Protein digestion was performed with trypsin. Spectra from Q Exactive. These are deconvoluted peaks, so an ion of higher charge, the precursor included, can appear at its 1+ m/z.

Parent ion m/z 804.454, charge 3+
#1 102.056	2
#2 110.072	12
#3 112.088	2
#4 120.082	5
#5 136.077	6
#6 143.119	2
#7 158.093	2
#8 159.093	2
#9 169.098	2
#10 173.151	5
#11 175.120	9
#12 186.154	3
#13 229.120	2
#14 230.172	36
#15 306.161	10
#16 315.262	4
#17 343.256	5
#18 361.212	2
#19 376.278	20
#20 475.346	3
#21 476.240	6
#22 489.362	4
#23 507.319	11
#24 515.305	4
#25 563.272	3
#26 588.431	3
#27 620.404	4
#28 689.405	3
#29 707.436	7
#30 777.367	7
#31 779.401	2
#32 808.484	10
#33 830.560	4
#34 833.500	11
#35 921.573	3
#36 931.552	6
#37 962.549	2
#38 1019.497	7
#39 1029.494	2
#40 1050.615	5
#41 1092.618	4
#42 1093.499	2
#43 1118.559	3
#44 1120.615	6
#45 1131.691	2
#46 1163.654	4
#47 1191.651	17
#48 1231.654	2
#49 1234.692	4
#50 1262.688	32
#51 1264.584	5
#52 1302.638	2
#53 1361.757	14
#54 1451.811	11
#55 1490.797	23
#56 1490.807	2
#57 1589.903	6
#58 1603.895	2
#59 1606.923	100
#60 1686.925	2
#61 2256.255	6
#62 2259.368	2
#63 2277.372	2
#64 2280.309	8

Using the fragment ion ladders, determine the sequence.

Converting the precursor at m/z 804.454 (3+) to neutral mass gives 2410.340 Da.

y ladder, starting at 19.018 for water plus a proton, read from the C-terminus:
y1 376.278: +357.260 = K(+229.16)
y2 507.319: +131.041 = M
y3 620.404: +113.085 = L/I
y4 707.436: +87.032 = S
y5 808.484: +101.048 = T
y6 921.573: +113.089 = L/I
y7 1050.615: +129.042 = E
From the last y ion to the whole peptide (MH+): 1360.73 = a gap of unknown composition

b ions read from the N-terminal end; the starting point is a proton (1.007):
b1 361.212: +360.205 = M with the terminal +229.16
b3 833.500: +472.288 = maybe D + K(+229.16); order not shown
b4 962.549: +129.049 = E
b6 1120.615: +158.066 = maybe A + S, or G + T; order not shown
b7 1191.651: +71.036 = A
b8 1262.688: +71.037 = A
b9 1361.757: +99.069 = V
b10 1490.797: +129.040 = E
b11 1603.895: +113.098 = L/I

The steps fix [+229.1629]-M<472.288>E<158.066>AAVELTSLMK[+229.1629], where a mass stands for residues that they leave open. Each L may be isoleucine.

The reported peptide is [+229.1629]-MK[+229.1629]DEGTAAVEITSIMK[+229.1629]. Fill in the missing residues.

472.288 = K[+229.1629]D (calculated 472.285)
158.066 = GT (calculated 158.069)
Calculated mass 2410.342 Da; observed 2410.340 Da.

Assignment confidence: confident
Peaks accounted for:
230.172 → cleaved tag
1262.688 → b8
1490.797 → b10
376.278 → y1
1191.651 → b7
1361.757 → b9
507.319 → y2
833.500 → b3
808.484 → y5
707.436 → y4
1120.615 → b6
1050.615 → y7
620.404 → y3
1163.654 → a7
1234.692 → a8
1092.618 → a6
921.573 → y6
361.212 → b1
1686.925 → b12-H2O
962.549 → b4
1603.895 → b11
102.056 → imm. E